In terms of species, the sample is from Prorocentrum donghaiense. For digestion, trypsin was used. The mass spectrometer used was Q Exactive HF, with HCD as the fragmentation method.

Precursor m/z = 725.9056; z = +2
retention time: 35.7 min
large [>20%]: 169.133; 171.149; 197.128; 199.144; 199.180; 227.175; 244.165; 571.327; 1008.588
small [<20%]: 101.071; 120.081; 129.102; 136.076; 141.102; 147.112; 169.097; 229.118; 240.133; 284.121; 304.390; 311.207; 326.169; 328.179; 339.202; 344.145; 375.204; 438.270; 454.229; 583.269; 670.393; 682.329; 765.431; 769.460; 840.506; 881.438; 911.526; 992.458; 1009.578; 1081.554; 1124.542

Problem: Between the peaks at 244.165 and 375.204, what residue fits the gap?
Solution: The gap is 131.039, which matches methionine (M), residue mass 131.040.

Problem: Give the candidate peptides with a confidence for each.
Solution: {"VVEDPAAVVPVMPK": "very strong"}

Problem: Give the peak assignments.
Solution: {"129.102": "y1-H2O", "141.102": "int. PA-CO", "147.112": "y1", "169.097": "int. PA", "169.133": "int. VP-CO", "171.149": "a2", "197.128": "int. VP", "199.144": "b2", "229.118": "int. VE", "240.133": "int. PAA", "244.165": "y2", "284.121": "int. DPA", "339.202": "int. PAAV", "344.145": "int. VED", "375.204": "y3", "438.270": "int. PAAVV", "571.327": "y5", "670.393": "y6", "682.329": "b7", "769.460": "y7", "840.506": "y8", "911.526": "y9", "1008.588": "y10"}

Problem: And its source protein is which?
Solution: ABC transporter domain-containing protein (PCOR1329_LOCUS3579, A0ABN9PKM0, Prorocentrum cordatum), residues 30 to 43.

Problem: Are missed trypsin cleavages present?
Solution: No, none.